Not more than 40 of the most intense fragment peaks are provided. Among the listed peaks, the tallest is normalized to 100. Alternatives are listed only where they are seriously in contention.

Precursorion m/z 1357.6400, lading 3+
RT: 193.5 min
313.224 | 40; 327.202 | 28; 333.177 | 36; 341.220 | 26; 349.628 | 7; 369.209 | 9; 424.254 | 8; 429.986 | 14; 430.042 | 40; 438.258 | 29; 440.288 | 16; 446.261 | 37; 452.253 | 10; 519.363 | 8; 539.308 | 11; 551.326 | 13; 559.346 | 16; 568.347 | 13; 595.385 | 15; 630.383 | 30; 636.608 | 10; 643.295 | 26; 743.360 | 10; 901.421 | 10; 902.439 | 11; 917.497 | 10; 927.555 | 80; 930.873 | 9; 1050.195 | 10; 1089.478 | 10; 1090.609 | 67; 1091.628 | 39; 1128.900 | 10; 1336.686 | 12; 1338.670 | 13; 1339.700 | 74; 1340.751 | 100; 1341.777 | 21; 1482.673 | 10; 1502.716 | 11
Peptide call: LGGLVQPHDGQC(+57.02)HLNEANEYTASNQMDYPSLALLGEK as its M+1 isotope
Confidence: 0.75
Alternatives: another sequence or form [0.25]
Measured neutral mass: 4069.898 Da (M+1 peak)
Marked peaks: 313.22 a(4)+, 327.20 int. GGLV, 333.18 y(3)+, 341.22 b(4)+, 440.29 b(5)+, 446.26 y(4)+, 551.33 b(6)-NH3+, 559.35 y(5)+, 568.35 b(6)+, 595.39 int. PSLALL, 630.38 y(6)+, 927.56 y(9)+, 1090.61 y(10)+, 1336.69 y(12)+

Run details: Species: Homo sapiens. Conditions of this sample: material: eutopic endometrial stromal cells; clinical group: control (no endometriosis); method: SILAC spike-in standard, Q Exactive LC-MS/MS. Proteolysis: trypsin. The data were collected using HCD fragmentation.